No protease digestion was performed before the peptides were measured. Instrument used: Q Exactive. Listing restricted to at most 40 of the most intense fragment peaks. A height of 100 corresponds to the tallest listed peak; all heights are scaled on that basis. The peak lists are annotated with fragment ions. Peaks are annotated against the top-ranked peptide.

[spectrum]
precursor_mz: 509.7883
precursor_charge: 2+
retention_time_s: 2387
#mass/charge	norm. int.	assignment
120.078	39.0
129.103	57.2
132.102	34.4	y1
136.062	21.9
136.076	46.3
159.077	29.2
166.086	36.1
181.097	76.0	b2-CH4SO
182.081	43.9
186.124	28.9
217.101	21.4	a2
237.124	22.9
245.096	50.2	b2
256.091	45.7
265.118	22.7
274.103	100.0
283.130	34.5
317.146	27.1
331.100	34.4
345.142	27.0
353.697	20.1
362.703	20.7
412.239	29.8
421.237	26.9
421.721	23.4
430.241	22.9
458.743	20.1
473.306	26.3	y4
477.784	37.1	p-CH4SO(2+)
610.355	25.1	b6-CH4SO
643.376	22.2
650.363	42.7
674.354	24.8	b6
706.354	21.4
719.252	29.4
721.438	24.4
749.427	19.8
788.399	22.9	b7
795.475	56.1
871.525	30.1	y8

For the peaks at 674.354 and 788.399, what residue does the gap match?
The gap equals 114.045 and corresponds to asparagine (N), which has a residue mass of 114.043.

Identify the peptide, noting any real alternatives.
M[+15.9949]PTSLKNVL
Chance of being right: 0.99
Other possibilities: n/a

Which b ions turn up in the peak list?
b2, b6 and b7.

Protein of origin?
Zinc finger BED domain-containing protein 5 (ZBED5, Q49AG3), residues 384 to 392.